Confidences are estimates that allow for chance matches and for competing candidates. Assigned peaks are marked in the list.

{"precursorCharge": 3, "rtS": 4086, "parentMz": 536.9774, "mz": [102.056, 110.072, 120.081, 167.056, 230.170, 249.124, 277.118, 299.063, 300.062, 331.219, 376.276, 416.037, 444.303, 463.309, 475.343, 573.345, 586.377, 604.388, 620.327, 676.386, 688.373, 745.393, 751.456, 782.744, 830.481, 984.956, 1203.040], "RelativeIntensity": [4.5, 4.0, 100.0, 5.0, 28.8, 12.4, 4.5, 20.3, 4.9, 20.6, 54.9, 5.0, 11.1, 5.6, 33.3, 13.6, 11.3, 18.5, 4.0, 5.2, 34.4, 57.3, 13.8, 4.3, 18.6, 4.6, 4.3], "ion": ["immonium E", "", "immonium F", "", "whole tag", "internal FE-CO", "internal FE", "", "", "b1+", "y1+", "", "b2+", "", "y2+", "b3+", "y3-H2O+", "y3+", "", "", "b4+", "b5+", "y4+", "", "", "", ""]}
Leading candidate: [+229.1629]-TIEDGIFEVK[+229.1629], 99%
PTMs: a TMT 6/10/11-plex tag on the N-terminus and a TMT 6/10/11-plex tag on K10
Formula: C68[13C]8H123N13[15N]2O22
Calculated monoisotopic mass: 1607.9176 Da
Error: -4.5 ppm
Intensity explained: 83%
Bonds covered: 9 of 9
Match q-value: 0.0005
Neutral mass: 1607.910 Da
Order taken from the database: none

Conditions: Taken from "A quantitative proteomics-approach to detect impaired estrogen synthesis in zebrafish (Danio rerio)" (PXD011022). The origin of the sample is Danio rerio. Tissue homogenized in urea/thiourea/CHAPS/TEAB; TCEP reduction, iodoacetamide alkylation, overnight trypsin digestion; TMT-6plex labelling and pooling; nanoLC gradient 5–95% acetonitrile, data-dependent acquisition on Q Exactive. Sample conditions: material: liver; time: 21 days exposure. The sample was digested using trypsin. Instrument = Q Exactive.